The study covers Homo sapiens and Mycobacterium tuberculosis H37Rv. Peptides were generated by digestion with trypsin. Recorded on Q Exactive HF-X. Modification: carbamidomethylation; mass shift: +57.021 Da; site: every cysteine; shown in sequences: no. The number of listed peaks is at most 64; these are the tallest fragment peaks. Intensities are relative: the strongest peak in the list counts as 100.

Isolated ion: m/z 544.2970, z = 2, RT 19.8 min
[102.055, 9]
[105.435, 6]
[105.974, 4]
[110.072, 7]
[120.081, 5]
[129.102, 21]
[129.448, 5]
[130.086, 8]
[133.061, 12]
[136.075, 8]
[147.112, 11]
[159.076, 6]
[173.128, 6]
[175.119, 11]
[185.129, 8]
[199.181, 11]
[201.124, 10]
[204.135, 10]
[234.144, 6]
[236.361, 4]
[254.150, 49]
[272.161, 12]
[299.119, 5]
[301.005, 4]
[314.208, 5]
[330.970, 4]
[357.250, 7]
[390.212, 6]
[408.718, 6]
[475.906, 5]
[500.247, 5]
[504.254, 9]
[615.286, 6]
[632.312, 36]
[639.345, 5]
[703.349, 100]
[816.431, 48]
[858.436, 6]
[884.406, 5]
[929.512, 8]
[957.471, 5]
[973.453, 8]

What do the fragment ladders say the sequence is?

The precursor at m/z 544.2970, charge 2+, has a neutral mass of 1086.579 Da.

Reading from the C-terminal end, the y series starts at water plus a proton (19.018):
y1 175.119: +156.101 = R
y3 390.212: +215.093 = a gap that could be N + T, or Q + S
y4 504.254: +114.042 = N
y5 632.312: +128.058 = Q
y6 703.349: +71.037 = A
y7 816.431: +113.082 = L/I
y8 929.512: +113.081 = L/I
MH+ - last y ion: 158.07 = a gap that could be A + S, or G + T

b ladder, starting at 1.007 for a proton, read from the N-terminus:
b2 159.076: +158.069 = a gap that could be A + S, or G + T
b3 272.161: +113.085 = L/I

These steps get as far as <158.069>LLAQN<215.093>R, leaving the gaps open. Each L may be isoleucine.

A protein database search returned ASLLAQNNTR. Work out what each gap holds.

AS accounts for the 158.069 gap (calc. 158.069).
NT accounts for the 215.093 gap (calc. 215.091).
The whole peptide comes to 1086.578 Da, against 1086.579 measured.

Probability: 0.99
Fragment assignments: 703.35 y6; 254.15 b3-H2O; 816.43 y7; 632.31 y5; 272.16 b3; 175.12 y1; 201.12 internal SL; 504.25 y4; 929.51 y8; 185.13 internal LA; 159.08 b2; 615.29 y5-NH3; 173.13 internal SL-CO; 408.72 y7(2+); 390.21 y3; 314.21 internal SLL